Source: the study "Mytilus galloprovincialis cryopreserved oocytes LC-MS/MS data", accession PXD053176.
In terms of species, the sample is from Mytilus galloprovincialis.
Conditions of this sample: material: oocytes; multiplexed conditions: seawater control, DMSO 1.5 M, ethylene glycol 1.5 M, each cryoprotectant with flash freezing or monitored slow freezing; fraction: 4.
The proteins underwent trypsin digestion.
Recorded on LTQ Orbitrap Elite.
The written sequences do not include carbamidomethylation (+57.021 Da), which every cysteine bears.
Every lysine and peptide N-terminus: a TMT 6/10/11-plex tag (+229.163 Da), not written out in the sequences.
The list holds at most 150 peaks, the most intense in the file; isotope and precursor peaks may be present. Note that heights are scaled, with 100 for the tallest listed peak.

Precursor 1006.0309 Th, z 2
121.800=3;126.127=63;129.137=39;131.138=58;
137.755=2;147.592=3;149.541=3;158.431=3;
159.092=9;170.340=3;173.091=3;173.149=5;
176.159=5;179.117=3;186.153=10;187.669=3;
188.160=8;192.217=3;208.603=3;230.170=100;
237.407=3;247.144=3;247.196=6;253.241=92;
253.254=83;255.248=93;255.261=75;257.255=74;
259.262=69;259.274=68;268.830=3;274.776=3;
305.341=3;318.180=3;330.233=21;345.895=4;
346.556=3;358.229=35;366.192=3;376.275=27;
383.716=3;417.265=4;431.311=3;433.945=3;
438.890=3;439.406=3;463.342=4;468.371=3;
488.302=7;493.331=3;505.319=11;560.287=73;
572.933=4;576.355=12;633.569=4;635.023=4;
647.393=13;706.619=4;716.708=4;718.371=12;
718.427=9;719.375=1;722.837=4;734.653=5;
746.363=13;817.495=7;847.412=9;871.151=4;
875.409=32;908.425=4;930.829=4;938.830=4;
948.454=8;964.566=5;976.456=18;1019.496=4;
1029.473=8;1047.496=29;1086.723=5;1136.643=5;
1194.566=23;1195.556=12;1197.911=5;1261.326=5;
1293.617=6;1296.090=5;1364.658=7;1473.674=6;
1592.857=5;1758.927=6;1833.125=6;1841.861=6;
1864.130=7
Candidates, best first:
- QSDWETAFVAAAEK - 0.99
Modified residues: only the fixed ones
Elemental formula: C85[13C]8H141N19[15N]2O28
Theoretical neutral mass: 2010.0464 Da
Matched intensity: 45%
Neutral mass: 2010.047 Da
Peak assignments:
230.17	intact tag
560.29	b3
126.13	reporter
131.14	reporter
129.14	reporter
358.23	b1
875.41	b5
1047.50	b7
376.28	y1
1194.57	b8
330.23	a1
976.46	b6
647.39	y4
746.36	b4
718.37	a4
576.36	y3
505.32	y2
718.43	y5
159.09	imm(W)
847.41	a5
1029.47	b7-18
1364.66	b10
817.50	y6
1293.62	b9
1136.64	y9
964.57	y7
1019.50	a7
417.27	a2
318.18	int AFV
719.38	a4 M+1